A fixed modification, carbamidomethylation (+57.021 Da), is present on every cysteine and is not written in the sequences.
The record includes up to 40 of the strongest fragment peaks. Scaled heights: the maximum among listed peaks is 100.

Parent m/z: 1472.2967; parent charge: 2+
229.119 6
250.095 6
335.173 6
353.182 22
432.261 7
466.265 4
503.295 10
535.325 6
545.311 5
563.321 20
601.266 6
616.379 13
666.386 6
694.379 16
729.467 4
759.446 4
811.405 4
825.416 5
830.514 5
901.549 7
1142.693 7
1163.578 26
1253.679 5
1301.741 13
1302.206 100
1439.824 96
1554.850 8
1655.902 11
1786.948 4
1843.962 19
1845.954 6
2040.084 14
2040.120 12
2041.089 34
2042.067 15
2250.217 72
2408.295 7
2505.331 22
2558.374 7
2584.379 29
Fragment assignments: y4 (432.261); y5 (503.295); y6 (616.379); y7 (729.467); y8 (830.514); y9 (901.549); y11 (1142.693); y14 (1439.824); y15 (1554.850); y16 (1655.902); y17 (1786.948); y18 (1843.962); y20 (2040.084); y22 (2250.217); y24 (2408.295); y25 (2505.331); b2 (229.119); b7 (694.379); y26-H2O (2584.379); a7 (666.386); internal PPGT (353.182); internal PGTPL (466.265); internal PPGTPL (563.321); internal PVGMTD (601.266); y20 M+1 (2041.089)
Match: EVLPPGTPLPVGMTDPAEQLATIIAGLSR (0.99)
Modifications: none | Elemental formula: C131H219N33O41S | Precursor error: +0.1 ppm | Intensity explained: 67% | Bond coverage: 17 of 28 | Source protein: L-noviosyl transferase (novM2, A0ABY3YWG7) | Location: 242-270 | Measured neutral mass: 2942.579 Da

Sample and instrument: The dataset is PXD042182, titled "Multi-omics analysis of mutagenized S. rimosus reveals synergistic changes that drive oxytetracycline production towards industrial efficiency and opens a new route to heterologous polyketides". Taxon: Streptomyces rimosus subsp. rimosus. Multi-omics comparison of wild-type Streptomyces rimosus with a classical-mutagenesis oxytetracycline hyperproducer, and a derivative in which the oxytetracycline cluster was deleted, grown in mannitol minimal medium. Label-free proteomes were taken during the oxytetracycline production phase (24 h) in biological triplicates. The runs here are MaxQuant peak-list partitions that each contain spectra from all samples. Experimental condition: material: cells. enzyme=trypsin. Instrument of acquisition: Q Exactive HF. Multiply charged fragments may be listed at their singly charged m/z, since the data were charge-deconvoluted.